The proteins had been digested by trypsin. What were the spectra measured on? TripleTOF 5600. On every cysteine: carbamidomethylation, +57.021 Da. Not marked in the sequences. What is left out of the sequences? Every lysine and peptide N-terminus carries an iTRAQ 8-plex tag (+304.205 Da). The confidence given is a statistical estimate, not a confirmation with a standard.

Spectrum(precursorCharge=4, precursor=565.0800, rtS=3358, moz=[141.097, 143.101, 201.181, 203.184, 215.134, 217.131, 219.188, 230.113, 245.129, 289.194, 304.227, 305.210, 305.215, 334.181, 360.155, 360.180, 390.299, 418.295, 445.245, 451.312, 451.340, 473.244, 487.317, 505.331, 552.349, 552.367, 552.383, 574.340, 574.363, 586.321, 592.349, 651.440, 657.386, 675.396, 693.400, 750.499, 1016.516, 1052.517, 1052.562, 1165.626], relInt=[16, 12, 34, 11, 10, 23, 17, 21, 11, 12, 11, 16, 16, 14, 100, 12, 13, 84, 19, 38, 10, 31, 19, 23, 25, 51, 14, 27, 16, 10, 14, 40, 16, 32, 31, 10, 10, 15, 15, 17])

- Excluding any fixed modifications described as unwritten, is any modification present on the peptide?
  Nope.

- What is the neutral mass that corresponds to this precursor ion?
  2256.291 Da, the result of (m/z minus 1.00728) times 4.

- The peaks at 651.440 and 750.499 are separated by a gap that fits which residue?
  That is a gap of 99.059, so it matches valine (V) (residue mass 99.068).

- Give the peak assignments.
  360.155 (internal PFD), 418.295 (b1), 552.367 (y2), 651.440 (y3), 451.312 (y1), 675.396 (b4-H2O), 693.400 (b4), 574.340 (b3-H2O), 217.131 (internal PF-CO), 505.331 (b2), 230.113 (internal TQ), 487.317 (b2-H2O), 1165.626 (b8), 305.210 (cleaved tag), 1052.562 (b7), 592.349 (b3), 390.299 (a1), 245.129 (internal PF), 750.499 (y4), 586.321 (internal PFDLI)

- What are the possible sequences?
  {"LSSTPFDLITQVVTK": "99%"}

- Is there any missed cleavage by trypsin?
  No missed sites.

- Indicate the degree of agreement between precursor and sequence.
  The calculated m/z comes out at 565.0870, for an error of -12.5 ppm.

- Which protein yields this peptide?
  Amidase domain-containing protein (Ahy_A09g044579, A0A445BKB2), residues 214 to 228; number of other genes with the same peptide: 1.

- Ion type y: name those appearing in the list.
  y1, y2, y3 and y4.